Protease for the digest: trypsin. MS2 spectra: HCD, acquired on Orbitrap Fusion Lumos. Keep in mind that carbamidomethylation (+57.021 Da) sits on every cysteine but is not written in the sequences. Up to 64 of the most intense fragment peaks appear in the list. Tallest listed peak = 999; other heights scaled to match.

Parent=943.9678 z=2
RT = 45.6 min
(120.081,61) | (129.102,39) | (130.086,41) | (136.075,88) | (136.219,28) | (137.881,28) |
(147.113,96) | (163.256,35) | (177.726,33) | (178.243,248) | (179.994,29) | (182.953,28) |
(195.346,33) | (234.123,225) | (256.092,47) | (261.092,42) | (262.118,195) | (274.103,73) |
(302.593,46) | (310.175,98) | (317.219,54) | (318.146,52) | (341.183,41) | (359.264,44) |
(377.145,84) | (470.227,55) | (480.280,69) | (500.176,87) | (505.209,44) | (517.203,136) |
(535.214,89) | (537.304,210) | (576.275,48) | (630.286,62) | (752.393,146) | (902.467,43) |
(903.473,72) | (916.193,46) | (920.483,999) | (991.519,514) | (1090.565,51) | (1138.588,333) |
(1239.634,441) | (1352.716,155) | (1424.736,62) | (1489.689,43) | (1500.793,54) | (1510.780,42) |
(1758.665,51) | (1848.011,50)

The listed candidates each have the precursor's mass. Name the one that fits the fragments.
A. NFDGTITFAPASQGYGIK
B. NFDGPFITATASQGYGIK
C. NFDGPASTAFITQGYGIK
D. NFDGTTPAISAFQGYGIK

Option A, NFDGTITFAPASQGYGIK. Matched b and y fragment ions: 14 for A, 8 for B, 7 for C and 9 for D.

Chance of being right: 0.99
Annotation: 920.48 [y9], 991.52 [y10], 1239.63 [y12], 1138.59 [y11], 234.12 [a2], 537.30 [y5], 262.12 [b2], 1352.72 [y13], 752.39 [y7], 517.20 [b5-H2O], 147.11 [y1], 535.21 [b5], 136.08 [immonium Y], 377.15 [b3], 274.10 [internal-DGT], 480.28 [y4], 630.29 [b6-H2O], 120.08 [immonium F], 317.22 [y3], 256.09 [internal-DGT-H2O], 902.47 [y9-H2O], 1510.78 [y15], 130.09 [y1-NH3], 129.10 [y1-H2O]